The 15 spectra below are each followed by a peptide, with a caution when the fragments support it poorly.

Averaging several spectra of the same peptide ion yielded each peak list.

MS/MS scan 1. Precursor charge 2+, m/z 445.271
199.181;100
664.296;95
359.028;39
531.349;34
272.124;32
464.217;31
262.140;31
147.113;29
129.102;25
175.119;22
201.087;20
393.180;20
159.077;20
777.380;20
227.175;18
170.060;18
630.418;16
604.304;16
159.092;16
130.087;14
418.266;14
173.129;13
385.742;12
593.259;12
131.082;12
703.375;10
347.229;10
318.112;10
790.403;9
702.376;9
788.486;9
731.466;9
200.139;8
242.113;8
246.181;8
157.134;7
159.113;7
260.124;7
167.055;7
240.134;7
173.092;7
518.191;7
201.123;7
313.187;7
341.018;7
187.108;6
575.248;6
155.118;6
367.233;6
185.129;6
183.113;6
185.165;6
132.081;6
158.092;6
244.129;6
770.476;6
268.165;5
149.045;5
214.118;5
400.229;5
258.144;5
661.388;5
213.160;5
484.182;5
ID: TGTVLATVK
ID confidence: 0.99
Modified residues: none
Calculated mass: 888.5280 Da
Fragment ions: y5 531.349, y1 147.113, y1-H2O 129.102, b2 159.077, y6 630.418, y1-NH3 130.087, y4 418.266, y8-H2O++ 385.742, a2 131.082, y3 347.229, y8 788.486, y7 731.466, b3-H2O 242.113, y2 246.181, b3 260.124, int. GTV-H2O 240.134, y4-NH3++ 201.123, y8-H2O 770.476, int. GTV 258.144

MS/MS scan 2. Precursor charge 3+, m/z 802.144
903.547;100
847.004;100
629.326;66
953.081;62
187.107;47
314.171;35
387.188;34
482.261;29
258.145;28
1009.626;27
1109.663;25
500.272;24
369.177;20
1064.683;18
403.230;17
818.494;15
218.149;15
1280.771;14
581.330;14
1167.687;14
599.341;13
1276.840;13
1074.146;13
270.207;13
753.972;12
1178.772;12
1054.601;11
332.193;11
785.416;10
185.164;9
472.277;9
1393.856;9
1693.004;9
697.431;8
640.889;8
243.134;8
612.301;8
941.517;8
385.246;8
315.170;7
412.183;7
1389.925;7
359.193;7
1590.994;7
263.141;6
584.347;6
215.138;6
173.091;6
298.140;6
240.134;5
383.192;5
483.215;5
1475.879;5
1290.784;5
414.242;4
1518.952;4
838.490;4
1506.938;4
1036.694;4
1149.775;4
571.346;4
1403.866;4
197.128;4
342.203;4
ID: SVAELVIGELLLLLRGVPEANAK
ID confidence: 0.99
Modified residues: none
Calculated mass: 2403.4101 Da
Protein's organism: Escherichia coli
Fragment ions: y17++ 903.547, y16++ 847.004, y6 629.326, y18++ 953.081, b2 187.107, int. AEL 314.171, b4 387.188, b5-H2O 482.261, b3 258.145, y19++ 1009.626, y21++ 1109.663, b5 500.272, b4-H2O 369.177, y4 403.230, y15++ 818.494, y2 218.149, y12 1280.771, b6-H2O 581.330, y11 1167.687, b6 599.341, y20++ 1074.146, y14++ 753.972, y10 1054.601, y3 332.193, y8 785.416, a5 472.277, y13 1393.856, y16 1693.004, y13++ 697.431, y12++ 640.889, int. EL 243.134, y6-NH3 612.301, y9 941.517, y6++ 315.170, int. PEAN 412.183, a4 359.193, y11++ 584.347, int. EL-CO 215.138, int. PEA 298.140, b3-H2O 240.134, int. GVPE 383.192, int. PEANA 483.215, y16-NH3++ 838.490, y14 1506.938, a6 571.346, int. VP 197.128, int. ELV 342.203

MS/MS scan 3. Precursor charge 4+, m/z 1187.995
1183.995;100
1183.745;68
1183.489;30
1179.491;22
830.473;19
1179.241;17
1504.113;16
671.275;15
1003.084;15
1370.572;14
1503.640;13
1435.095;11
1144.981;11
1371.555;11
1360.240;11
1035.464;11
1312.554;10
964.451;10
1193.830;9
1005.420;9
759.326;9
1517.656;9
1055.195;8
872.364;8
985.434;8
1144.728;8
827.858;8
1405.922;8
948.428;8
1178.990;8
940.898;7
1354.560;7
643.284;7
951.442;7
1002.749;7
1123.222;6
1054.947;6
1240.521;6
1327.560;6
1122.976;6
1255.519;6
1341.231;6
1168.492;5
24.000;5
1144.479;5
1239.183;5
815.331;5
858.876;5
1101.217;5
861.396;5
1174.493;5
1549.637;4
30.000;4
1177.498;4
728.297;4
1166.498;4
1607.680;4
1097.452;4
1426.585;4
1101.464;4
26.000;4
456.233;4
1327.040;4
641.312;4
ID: SSSSGQHGSGLGESSGFGHHESSSGQSSSYSQHGSGSGHSSGYGQHGSR
ID confidence: 0.90
Modified residues: none
Calculated mass: 4747.9513 Da
Fragment ions: precursor-NH3++++ iso1 1183.995, precursor-NH3++++ 1183.745, precursor-H2O++++ 1183.489, b7 671.275, y30+++ iso1 1003.084, y28++ 1370.572, y30++ 1503.640, y29++ 1435.095, y47++++ iso2 1144.981, y42+++ 1360.240, y10 1035.464, b21++ 1005.420, y16++ 759.326, y16 1517.656, b11 985.434, y47++++ iso1 1144.728, y17++ 827.858, y43+++ 1405.922, y9 948.428, b20++ 940.898, a7 643.284, y30+++ 1002.749, b14-H2O 1240.521, b15-H2O 1327.560, y38+++ 1255.519, y41+++ 1341.231, y47++++ 1144.479, b9 815.331, y8 861.396, b17 1549.637, b8 728.297, y29-NH3++ 1426.585, y4 456.233, y27++ 1327.040, y6 641.312

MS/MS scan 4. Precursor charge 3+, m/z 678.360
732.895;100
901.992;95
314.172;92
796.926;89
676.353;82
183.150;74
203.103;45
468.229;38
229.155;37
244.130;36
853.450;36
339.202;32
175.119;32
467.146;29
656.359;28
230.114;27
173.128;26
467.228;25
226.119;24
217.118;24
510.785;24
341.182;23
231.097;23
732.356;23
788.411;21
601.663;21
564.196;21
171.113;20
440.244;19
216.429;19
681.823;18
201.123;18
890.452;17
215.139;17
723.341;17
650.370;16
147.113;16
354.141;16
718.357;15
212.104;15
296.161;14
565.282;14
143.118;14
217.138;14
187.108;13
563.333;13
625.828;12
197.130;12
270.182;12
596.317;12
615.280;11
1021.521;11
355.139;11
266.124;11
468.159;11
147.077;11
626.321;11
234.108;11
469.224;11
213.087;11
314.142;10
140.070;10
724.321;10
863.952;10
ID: TEPLQITTELPGRTSAYR
ID confidence: 0.90
Modified residues: none
Calculated mass: 2032.0589 Da
Protein's organism: Escherichia coli
Fragment ions: y13++ 732.895, y16++ 901.992, y14++ 796.926, y12++ 676.353, a2 203.103, int. PLQ 339.202, y1 175.119, y9++ 510.785, b2 231.097, y14-NH3++ 788.411, y16+++ 601.663, y8-NH3 890.452, y11++ 625.828, y11++ iso1 626.321, b2-H2O 213.087

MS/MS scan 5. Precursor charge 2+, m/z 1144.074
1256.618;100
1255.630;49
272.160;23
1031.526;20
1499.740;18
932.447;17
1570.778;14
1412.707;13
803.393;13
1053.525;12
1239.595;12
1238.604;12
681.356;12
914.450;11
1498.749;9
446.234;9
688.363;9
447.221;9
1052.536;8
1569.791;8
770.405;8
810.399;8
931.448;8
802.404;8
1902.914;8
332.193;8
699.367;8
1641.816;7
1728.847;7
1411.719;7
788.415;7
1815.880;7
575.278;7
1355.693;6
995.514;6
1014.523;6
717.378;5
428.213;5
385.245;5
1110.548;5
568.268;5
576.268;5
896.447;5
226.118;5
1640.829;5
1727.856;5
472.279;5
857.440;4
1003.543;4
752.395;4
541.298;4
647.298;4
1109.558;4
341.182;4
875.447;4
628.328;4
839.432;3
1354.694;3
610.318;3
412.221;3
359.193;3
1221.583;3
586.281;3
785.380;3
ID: TGLLSSSAASGVPQVEN[Deamidated]LENKGQ
ID confidence: 0.95
Modified residues: deamidation on N17
Calculated mass: 2286.1339 Da
Protein's organism: Escherichia coli
Fragment ions: b14 1256.618, b3 272.160, b12 1031.526, y14 1499.740, b11 932.447, y15 1570.778, y13 1412.707, y7 803.393, b14-NH3 1239.595, b11-H2O 914.450, y4 446.234, y6 688.363, b9-H2O 770.405, y19 1902.914, y3 332.193, b8-H2O 699.367, y16 1641.816, y17 1728.847, b9 788.415, y18 1815.880, y5 575.278, b15 1355.693, b8 717.378, b4 385.245, int. PQ 226.118, b5 472.279, b10-H2O 857.440, a12 1003.543, b6-H2O 541.298, int. SGVP 341.182, b10 875.447, b7-H2O 628.328, y7-H2O 785.380

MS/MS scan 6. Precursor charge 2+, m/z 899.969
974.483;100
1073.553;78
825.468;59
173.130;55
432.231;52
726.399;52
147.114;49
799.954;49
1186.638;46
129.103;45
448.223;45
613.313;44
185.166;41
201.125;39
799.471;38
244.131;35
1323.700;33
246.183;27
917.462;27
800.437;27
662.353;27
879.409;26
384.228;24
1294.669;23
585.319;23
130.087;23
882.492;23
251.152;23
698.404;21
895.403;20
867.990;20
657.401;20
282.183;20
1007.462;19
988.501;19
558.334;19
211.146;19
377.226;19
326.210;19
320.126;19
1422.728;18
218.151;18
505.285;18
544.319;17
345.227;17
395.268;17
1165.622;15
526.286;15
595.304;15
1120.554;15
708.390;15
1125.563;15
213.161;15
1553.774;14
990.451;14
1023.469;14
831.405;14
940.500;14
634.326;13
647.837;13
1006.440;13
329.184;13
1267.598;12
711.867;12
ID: TVAGFHLVGPWEQMVK
ID confidence: 0.99
Modified residues: none
Calculated mass: 1797.9236 Da
Fragment ions: y8 974.483, y9 1073.553, b8 825.468, a2 173.130, b7 726.399, y1 147.114, y10 1186.638, y1-H2O 129.103, b6 613.313, int. LV-CO 185.166, b2 201.125, y11 1323.700, y2 246.183, y7 917.462, y11++ 662.353, b12 1294.669, a6 585.319, y1-NH3 130.087, b9 882.492, int. HL 251.152, a7 698.404, y3 377.226, b13 1422.728, y4 505.285, b11 1165.622, b6-H2O 595.304, b7-H2O 708.390, int. LV 213.161, b14 1553.774, y5 634.326, b12++ 647.837, b4 329.184, b13++ 711.867

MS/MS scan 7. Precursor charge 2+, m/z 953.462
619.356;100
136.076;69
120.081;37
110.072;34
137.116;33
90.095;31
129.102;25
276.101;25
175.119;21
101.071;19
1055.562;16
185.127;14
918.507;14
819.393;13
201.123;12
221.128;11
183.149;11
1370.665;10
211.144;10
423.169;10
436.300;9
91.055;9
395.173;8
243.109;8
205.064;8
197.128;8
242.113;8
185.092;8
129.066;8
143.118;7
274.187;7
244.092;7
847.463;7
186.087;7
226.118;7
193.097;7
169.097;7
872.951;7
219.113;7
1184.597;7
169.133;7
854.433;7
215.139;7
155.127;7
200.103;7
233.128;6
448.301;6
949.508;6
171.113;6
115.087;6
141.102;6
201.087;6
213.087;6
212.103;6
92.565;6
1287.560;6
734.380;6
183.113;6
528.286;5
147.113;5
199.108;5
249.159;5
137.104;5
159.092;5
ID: TCAFIDAEHALDPIYAR
ID confidence: 0.99
Modified residues: none
Calculated mass: 1904.9091 Da
Protein's organism: Escherichia coli
Fragment ions: y5 619.356, immonium Y 136.076, immonium F 120.081, immonium H 110.072, b3 276.101, y1 175.119, y9 1055.562, int. AL 185.127, y8 918.507, int. PI-CO 183.149, y12 1370.665, int. PI 211.144, b4 423.169, a4 395.173, b2 205.064, int. DP-CO 185.092, y7 847.463, int. AF 219.113, y10 1184.597, int. AE 201.087, int. DP 213.087, b12 1287.560, y6 734.380, y9++ 528.286

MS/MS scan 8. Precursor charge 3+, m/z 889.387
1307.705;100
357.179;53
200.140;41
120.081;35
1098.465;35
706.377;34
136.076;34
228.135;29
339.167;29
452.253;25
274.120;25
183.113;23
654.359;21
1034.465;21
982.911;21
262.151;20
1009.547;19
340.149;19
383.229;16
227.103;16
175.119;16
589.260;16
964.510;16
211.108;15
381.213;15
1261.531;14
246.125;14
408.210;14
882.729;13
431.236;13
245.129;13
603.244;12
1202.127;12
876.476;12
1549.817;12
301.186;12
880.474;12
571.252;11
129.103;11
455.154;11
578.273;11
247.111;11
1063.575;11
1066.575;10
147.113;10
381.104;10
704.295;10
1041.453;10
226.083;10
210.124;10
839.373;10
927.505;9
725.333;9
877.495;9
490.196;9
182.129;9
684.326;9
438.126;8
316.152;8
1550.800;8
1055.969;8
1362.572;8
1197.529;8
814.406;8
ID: SWTDVLPEFGGDTYGSDNFM[Oxidation]QQR
ID confidence: 0.99
Modified residues: oxidation on M20
Calculated mass: 2665.1391 Da
Protein's organism: Escherichia coli
Fragment ions: immonium F 120.081, y9 1098.465, immonium Y 136.076, b2 274.120, y9-CH4SO 1034.465, y17++ 982.911, y1 175.119, b5 589.260, y10 1261.531, a2 246.125, y3 431.236, int. PEFGGD 603.244, b5-H2O 571.252, y4 578.273, y8 1041.453, y6 839.373, y5 725.333, b4 490.196, b6-H2O 684.326, int. TDV 316.152, y11 1362.572, y10-CH4SO 1197.529

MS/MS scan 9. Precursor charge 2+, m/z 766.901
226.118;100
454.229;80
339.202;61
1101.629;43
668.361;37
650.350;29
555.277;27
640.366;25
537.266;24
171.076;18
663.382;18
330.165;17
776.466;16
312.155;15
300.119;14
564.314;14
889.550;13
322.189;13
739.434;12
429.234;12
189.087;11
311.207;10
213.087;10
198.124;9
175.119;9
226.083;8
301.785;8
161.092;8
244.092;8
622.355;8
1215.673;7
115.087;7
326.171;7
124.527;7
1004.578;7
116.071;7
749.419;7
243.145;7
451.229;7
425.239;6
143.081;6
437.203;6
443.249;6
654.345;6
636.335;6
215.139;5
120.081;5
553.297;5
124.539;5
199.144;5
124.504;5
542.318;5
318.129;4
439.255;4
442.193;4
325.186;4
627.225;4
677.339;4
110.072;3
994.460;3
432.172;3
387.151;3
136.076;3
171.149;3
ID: STENPDLLVLEFR
ID confidence: 0.99
Modified residues: none
Calculated mass: 1531.7882 Da
Protein's organism: Escherichia coli
Fragment ions: y9 1101.629, b2-H2O 171.076, y5 663.382, y6 776.466, b3-H2O 300.119, y4 564.314, y7 889.550, y2 322.189, b2 189.087, y1 175.119, a2 161.092, y10 1215.673, int. PDL 326.171, y8 1004.578, y3 451.229, immonium F 120.081, y9-H2O++ 542.318, b3 318.129, int. PDLL 439.255, int. TENP 442.193, b6-NH3 627.225, b4 432.172

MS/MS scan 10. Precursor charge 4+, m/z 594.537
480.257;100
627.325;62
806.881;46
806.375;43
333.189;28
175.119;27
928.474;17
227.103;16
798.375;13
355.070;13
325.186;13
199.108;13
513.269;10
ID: TQREGPEGWREGLDHFFSAR
ID confidence: 0.90
Modified residues: none
Calculated mass: 2374.1203 Da
Protein's organism: Escherichia coli
Fragment ions: y4 480.257, y5 627.325, b14++ iso1 806.881, b14++ 806.375, y3 333.189, y1 175.119, int. PE 227.103, b7 798.375, int. PE-CO 199.108

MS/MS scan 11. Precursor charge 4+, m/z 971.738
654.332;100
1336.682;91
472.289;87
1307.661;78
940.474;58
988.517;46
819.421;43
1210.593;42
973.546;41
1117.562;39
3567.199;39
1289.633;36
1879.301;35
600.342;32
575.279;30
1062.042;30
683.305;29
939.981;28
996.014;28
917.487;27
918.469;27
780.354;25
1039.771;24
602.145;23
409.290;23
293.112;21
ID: TDDLTHPAVQALVAYHISGMLQQSPPESSHALDVQK
ID confidence: 0.60
Fragment ions: y12++ 654.332, y12 1307.661, y11 1210.593, b21++ 1117.562, y12-H2O 1289.633, b11++ 575.279, b6 683.305, b7 780.354

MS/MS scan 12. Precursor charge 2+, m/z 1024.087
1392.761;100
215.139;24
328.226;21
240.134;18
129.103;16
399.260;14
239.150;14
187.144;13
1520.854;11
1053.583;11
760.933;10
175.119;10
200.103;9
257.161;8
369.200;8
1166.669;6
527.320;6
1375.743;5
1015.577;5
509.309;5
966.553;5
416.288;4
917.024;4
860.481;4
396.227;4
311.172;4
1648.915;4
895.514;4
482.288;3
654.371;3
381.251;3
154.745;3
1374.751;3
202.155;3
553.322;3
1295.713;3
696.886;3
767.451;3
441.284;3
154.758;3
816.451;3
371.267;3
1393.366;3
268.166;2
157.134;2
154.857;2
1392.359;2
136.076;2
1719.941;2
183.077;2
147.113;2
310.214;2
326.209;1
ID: TILAQKPELSAQLTAIGHR
ID confidence: 0.99
Modified residues: none
Calculated mass: 2046.1586 Da
Protein's organism: Escherichia coli
Fragment ions: y13 1392.761, b2 215.139, b3 328.226, b4 399.260, a2 187.144, y14 1520.854, y10 1053.583, y14++ 760.933, y1 175.119, int. AQ 200.103, int. QK 257.161, y3 369.200, y11 1166.669, b5 527.320, y13-H2O iso1 1375.743, precursor-NH3++ 1015.577, b5-H2O 509.309, y9 966.553, y17++ 917.024, y16++ 860.481, y15 1648.915, y8 895.514, y4 482.288, y6 654.371, b4-H2O 381.251, y13-H2O 1374.751, y5 553.322, y12 1295.713, y13++ 696.886, y7 767.451, int. LAQK 441.284, y15-NH3++ 816.451, a4 371.267, y16 1719.941, b3-H2O 310.214

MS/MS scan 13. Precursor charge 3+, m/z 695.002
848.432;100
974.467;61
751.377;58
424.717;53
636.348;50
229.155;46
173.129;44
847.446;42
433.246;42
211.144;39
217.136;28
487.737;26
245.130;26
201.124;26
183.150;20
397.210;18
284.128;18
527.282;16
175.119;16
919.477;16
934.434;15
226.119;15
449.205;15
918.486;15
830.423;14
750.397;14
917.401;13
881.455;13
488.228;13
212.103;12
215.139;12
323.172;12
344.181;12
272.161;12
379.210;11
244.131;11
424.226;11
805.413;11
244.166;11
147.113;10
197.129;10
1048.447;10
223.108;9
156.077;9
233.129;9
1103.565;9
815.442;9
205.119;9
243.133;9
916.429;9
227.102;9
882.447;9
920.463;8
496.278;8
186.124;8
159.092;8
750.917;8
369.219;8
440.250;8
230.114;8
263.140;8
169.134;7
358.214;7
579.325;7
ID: TVAFNTNGEMVAPN[Deamidated]GSIGFR
ID confidence: 0.85
Also possible: TVAFNTN[Deamidated]GEMVAPNGSIGFR - 0.10
Positional isomers that this scan does not fully resolve.
Modified residues: deamidation on N14
Calculated mass: 2081.9840 Da
Protein's organism: Escherichia coli
Fragment ions, taking the likeliest candidate: y8 848.432, y7 751.377, y8++ 424.717, y6 636.348, a2 173.129, b2 201.124, int. APN[Deamidated] 284.128, y1 175.119, b9 934.434, y8-H2O 830.423, b9-NH3 917.401, b3 272.161, y3 379.210, a3 244.166, b10-NH3 1048.447, y5 579.325

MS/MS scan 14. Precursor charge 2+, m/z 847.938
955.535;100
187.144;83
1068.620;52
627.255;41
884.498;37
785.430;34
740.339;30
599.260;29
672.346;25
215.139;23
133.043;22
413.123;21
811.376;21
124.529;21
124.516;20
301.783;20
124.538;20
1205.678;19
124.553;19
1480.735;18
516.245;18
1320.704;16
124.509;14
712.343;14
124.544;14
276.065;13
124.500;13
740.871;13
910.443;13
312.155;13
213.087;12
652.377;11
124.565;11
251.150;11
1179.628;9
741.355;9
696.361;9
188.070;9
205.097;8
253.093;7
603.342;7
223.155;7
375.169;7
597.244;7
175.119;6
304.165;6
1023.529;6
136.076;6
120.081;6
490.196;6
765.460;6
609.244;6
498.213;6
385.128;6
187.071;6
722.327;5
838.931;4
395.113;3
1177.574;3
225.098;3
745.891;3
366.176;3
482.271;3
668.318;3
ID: TIC[Carbamidomethyl]DHLAVLRPDVW
ID confidence: 0.99
Modified residues: carbamidomethylation on C3
Calculated mass: 1693.8610 Da
Protein's organism: Escherichia coli
Fragment ions: y8 955.535, a2 187.144, y9 1068.620, b5 627.255, y7 884.498, y6 785.430, b6 740.339, a5 599.260, y5 672.346, b2 215.139, immonium C(cam) 133.043, int. C[Carbamidomethyl]DH 413.123, b7 811.376, y10 1205.678, y12 1480.735, y4 516.245, y11 1320.704, a6 712.343, int. C[Carbamidomethyl]D 276.065, y12++ 740.871, b8 910.443, int. PDV 312.155, int. PD 213.087, int. HL 251.150, b10 1179.628, b12++ 696.361, y1 205.097, int. DH 253.093, y10++ 603.342, int. HL-CO 223.155, b3 375.169, y2 304.165, b9 1023.529, b4 490.196, b5-H2O 609.244, b6-H2O 722.327, precursor-H2O++ 838.931, int. DH-CO 225.098, b13++ 745.891, int. DHL 366.176, int. LRPD 482.271

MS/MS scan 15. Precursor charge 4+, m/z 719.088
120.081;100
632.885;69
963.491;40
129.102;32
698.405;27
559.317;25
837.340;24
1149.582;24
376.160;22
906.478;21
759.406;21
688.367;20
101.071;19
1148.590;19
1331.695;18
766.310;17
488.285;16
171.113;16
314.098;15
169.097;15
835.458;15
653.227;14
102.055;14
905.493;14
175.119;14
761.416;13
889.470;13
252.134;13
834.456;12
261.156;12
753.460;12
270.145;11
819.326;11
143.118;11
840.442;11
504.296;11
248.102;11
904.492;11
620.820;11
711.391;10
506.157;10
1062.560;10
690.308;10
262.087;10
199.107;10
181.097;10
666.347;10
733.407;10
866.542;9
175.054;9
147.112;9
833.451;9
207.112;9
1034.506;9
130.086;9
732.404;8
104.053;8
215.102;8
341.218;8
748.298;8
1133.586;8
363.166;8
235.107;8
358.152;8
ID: TC[Carbamidomethyl]EDFLAVDESFQPTAVGFAEALNNK
ID confidence: 0.99
Modified residues: carbamidomethylation on C2
Calculated mass: 2872.3225 Da
Protein's organism: Escherichia coli
Fragment ions: immonium F 120.081, y9 963.491, y1-H2O 129.102, y5 559.317, b7 837.340, y8 906.478, y7 759.406, y6 688.367, immonium Q 101.071, y13 1331.695, b6 766.310, y4 488.285, int. AV 171.113, b5 653.227, immonium E 102.055, int. PTA-H2O 252.134, y2 261.156, int. PTA 270.145, b7-H2O 819.326, int. AV-CO 143.118, b4 506.157, y10 1062.560, b2 262.087, int. PT 199.107, int. PT-H2O 181.097, y13++ 666.347, y1 147.112, int. SF-CO 207.112, y1-NH3 130.086, int. VD 215.102, b6-H2O 748.298, y11 1133.586, int. SFQ 363.166, int. SF 235.107

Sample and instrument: Organism: Escherichia coli. How were the ions fragmented? By HCD.